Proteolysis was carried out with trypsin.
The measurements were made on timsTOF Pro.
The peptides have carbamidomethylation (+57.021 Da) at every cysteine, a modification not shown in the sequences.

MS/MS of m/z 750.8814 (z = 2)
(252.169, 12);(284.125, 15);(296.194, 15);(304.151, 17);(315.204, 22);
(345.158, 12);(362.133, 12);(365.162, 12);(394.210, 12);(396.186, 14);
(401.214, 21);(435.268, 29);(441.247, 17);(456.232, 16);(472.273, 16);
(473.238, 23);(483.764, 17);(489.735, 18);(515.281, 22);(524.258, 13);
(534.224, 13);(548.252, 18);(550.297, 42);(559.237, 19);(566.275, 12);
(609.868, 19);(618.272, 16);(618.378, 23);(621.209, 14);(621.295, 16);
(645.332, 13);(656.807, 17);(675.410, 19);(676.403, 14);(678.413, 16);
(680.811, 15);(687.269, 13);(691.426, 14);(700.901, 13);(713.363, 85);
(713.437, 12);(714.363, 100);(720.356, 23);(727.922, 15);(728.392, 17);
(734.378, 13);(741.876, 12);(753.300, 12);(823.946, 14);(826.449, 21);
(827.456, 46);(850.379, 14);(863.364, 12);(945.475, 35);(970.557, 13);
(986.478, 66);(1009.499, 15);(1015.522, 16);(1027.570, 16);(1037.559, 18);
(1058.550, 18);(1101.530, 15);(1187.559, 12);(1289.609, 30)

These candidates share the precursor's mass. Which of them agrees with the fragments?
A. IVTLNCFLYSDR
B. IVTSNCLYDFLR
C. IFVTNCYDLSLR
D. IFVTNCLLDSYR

Pick B, IVTSNCLYDFLR.

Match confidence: firm, 99%
Marked peaks:
713.363 y5
986.478 y7
550.297 y4
435.268 y3
515.281 b5
826.449 y6
296.194 b3-H2O
1187.559 y9
741.876 prec-H2O^2